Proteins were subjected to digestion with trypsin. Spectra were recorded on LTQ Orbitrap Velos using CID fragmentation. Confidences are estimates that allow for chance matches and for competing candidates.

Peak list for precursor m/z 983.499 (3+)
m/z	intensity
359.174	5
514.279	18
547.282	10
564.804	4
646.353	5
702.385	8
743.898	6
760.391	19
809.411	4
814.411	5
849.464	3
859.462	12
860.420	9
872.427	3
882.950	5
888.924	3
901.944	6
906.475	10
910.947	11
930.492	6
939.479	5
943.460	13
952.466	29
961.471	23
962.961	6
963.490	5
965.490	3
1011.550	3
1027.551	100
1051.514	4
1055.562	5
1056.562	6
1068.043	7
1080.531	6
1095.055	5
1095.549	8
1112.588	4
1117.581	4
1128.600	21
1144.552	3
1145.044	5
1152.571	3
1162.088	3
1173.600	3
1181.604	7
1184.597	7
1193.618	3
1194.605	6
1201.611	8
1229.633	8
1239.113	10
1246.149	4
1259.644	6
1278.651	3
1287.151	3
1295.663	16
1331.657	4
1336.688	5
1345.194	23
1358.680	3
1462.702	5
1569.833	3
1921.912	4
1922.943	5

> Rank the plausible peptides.
1. MQVLDQVEQLFMKETTPAVNVGDTVR | firm

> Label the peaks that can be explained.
{"547.282": "y5", "646.353": "y6", "760.391": "y7", "859.462": "y8", "930.492": "y9", "1027.551": "y10", "514.279": "y10(2+)", "1128.600": "y11", "564.804": "y11(2+)", "1229.633": "y12", "1358.680": "y13", "743.898": "y14(2+)", "809.411": "y15(2+)", "882.950": "y16(2+)", "939.479": "y17(2+)", "1068.043": "y19(2+)", "1117.581": "y20(2+)", "1181.604": "y21(2+)", "1239.113": "y22(2+)", "1295.663": "y23(2+)", "1345.194": "y24(2+)", "359.174": "b3", "814.411": "b7", "943.460": "b8", "1184.597": "b10", "1331.657": "b11", "1462.702": "b12", "860.420": "b14(2+)", "910.947": "b15(2+)", "1921.912": "b16", "961.471": "b16(2+)", "1095.055": "b19(2+)", "1201.611": "b21(2+)", "1287.151": "y23-NH3(2+)", "1336.688": "y24-NH3(2+)", "901.944": "b15-H2O(2+)", "952.466": "b16-H2O(2+)", "1095.549": "b19(2+) iso1"}

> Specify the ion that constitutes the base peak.
m/z 1027.551 is y10: the last 10 residues (PAVNVGDTVR), charge 1+.